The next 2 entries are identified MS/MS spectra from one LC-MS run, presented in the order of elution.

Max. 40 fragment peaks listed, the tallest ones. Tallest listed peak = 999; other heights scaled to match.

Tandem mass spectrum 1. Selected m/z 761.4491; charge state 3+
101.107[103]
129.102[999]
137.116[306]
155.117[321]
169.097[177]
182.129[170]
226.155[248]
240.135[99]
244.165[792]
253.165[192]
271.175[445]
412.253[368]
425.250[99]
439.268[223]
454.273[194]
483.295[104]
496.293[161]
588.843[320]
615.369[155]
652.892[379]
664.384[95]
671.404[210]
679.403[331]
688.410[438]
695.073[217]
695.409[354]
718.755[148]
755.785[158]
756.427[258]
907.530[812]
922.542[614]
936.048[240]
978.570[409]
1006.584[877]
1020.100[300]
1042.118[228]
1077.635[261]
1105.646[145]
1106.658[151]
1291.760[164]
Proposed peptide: KAAPAPKAQKGQKAPAQKAPAPK (very strong)
Annotation:
101.107[103] a1
129.102[999] y1-18
137.116[306] n/a
155.117[321] n/a
169.097[177] AP internal
182.129[170] b2-18
226.155[248] y2-18
240.135[99] AAP internal
244.165[792] y2
253.165[192] b3-18
271.175[445] b3
412.253[368] y4
425.250[99] PKAQ internal
439.268[223] b5
454.273[194] y9(2+)
483.295[104] y5
496.293[161] n/a
588.843[320] b12(2+)
615.369[155] n/a
652.892[379] b13(2+)
664.384[95] n/a
671.404[210] n/a
679.403[331] b14-18(2+)
688.410[438] b14(2+)
695.073[217] y21(3+)
695.409[354] y21(3+) 13C
718.755[148] y22(3+)
755.785[158] precursor-17(3+)
756.427[258] n/a
907.530[812] y9
922.542[614] y18(2+)
936.048[240] b19(2+)
978.570[409] y10
1006.584[877] y20(2+)
1020.100[300] b21(2+)
1042.118[228] y21(2+)
1077.635[261] y22(2+)
1105.646[145] n/a
1106.658[151] y11
1291.760[164] y13

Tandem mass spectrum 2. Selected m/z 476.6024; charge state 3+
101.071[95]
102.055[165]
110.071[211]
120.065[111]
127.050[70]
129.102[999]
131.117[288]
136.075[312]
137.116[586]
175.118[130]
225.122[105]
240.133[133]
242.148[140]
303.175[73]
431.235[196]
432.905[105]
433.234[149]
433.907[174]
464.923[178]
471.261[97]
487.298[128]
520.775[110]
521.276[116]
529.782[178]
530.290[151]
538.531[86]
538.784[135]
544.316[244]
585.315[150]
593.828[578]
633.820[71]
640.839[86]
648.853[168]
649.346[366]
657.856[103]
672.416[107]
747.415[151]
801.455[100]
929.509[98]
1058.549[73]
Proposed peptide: LQKEQEKLQRQ (very strong)
Annotation:
101.071[95] immonium Q
102.055[165] immonium E
110.071[211] n/a
120.065[111] n/a
127.050[70] n/a
129.102[999] n/a
131.117[288] n/a
136.075[312] n/a
137.116[586] n/a
175.118[130] n/a
225.122[105] b2-17
240.133[133] n/a
242.148[140] b2
303.175[73] y2
431.235[196] y3
432.905[105] n/a
433.234[149] n/a
433.907[174] n/a
464.923[178] n/a
471.261[97] n/a
487.298[128] n/a
520.775[110] y8-18(2+)
521.276[116] y8-18(2+) 13C
529.782[178] y8(2+)
530.290[151] n/a
538.531[86] n/a
538.784[135] n/a
544.316[244] y4
585.315[150] y9-17(2+)
593.828[578] y9(2+)
633.820[71] n/a
640.839[86] n/a
648.853[168] y10-18(2+)
649.346[366] y10-17(2+)
657.856[103] y10(2+)
672.416[107] y5
747.415[151] n/a
801.455[100] y6
929.509[98] y7
1058.549[73] y8

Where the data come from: Sample origin: Homo sapiens. Recorded for this sample: material: cell lysate; method: SILAC, Q Exactive; silac pair: MCF-10A vs MCF-7. Frag. method: HCD.